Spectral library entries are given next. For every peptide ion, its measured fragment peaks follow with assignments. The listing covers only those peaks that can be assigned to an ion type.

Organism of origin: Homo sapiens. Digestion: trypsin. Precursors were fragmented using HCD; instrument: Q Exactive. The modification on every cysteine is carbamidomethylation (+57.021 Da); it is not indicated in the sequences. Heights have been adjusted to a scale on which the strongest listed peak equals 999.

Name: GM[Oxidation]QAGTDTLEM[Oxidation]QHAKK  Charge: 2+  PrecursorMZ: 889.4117
101.071 (286) imm. Q
129.102 (148) y1-18
205.064 (409) b2
269.124 (283) b3-64
275.207 (151) y2
333.122 (585) b3
340.162 (131) b4-64
346.244 (208) y3
404.158 (281) b4
483.302 (248) y4
694.401 (130) y6-64
723.356 (129) y13^2
758.390 (145) y6
778.871 (229) y14-17^2
823.440 (177) y7-64
857.412 (999) prec-64^2
880.408 (125) prec-18^2
887.438 (251) y7
1000.525 (202) y8
1037.569 (243) y9-64
1101.573 (324) y9
1152.597 (164) y10-64
1216.597 (290) y10
1310.667 (482) y12-64
1317.639 (203) y11
1374.665 (754) y12
1381.704 (239) y13-64
1445.703 (332) y13
Reliability: secure

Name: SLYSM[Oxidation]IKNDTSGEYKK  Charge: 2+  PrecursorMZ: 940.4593
129.102 (497) y1-18
136.075 (342) imm. Y
147.113 (89) y1
173.128 (203) a2
201.123 (159) b2
275.207 (173) y2
292.165 (164) internal-YK
364.186 (104) b3
438.270 (174) y3
451.218 (58) b4
580.242 (78) b5-18
598.253 (64) b5
624.335 (60) y5
711.361 (61) y6
726.868 (90) y13-64^2
758.867 (117) y13^2
808.400 (144) y14-64^2
812.413 (167) y7
840.398 (154) y14^2
908.457 (999) prec-64^2
927.439 (90) y8
931.451 (89) prec-18^2
931.951 (153) prec-17^2
1004.503 (55) b9-64
1023.474 (59) y9-18
1041.482 (290) y9
1068.502 (70) b9
1169.576 (343) y10
1282.662 (152) y11
1365.698 (59) y12-64
1378.646 (54) b13-64
1442.643 (68) b13
1452.731 (71) y13-64
1516.729 (53) y13
Reliability: secure

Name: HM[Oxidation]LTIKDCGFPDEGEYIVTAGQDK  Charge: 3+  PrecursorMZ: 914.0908
110.071 (668) imm. H
129.102 (478) y1-18
147.113 (193) y1
213.087 (200) internal-PD
221.103 (193) b2-64
285.101 (391) b2
342.129 (208) internal-PDE
447.219 (386) y4
499.233 (155) b4
518.256 (348) y5
528.192 (182) internal-PDEGE
594.307 (191) b5-18
610.282 (169) b10^2
612.316 (276) b5
619.304 (763) y6
716.319 (204) b12^2
718.372 (802) y7
761.355 (469) y14^2
831.457 (442) y8
873.874 (255) b15^2
955.406 (189) b16^2
994.517 (549) y9
1123.561 (153) y10
1155.562 (395) b10-64
1180.582 (550) y11
1219.558 (392) b10
1309.624 (287) y12
1424.653 (216) y13
1521.704 (999) y14
Reliability: secure

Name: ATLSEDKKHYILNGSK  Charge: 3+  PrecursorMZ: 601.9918
110.071 (132) imm. H
129.102 (404) y1-18
130.086 (75) y1-17
136.075 (68) imm. Y
145.097 (329) a2
147.112 (134) y1
155.081 (86) b2-18
173.092 (298) b2
244.129 (99) internal-DK
268.165 (140) b3-18
291.166 (103) y3
405.208 (130) y4
466.253 (124) y8^2
506.934 (73) y13^3
518.292 (183) y5
544.628 (154) y14^3
578.313 (80) y15^3
594.347 (178) y10^2
631.376 (191) y6
651.860 (136) y11^2
716.381 (123) y12^2
750.891 (118) y13-18^2
751.390 (136) y13-17^2
759.896 (999) y13^2
794.439 (289) y7
807.432 (91) y14-18^2
807.929 (108) y14-17^2
816.438 (524) y14^2
866.963 (83) y15^2
931.496 (322) y8
1059.591 (118) y9
Reliability: secure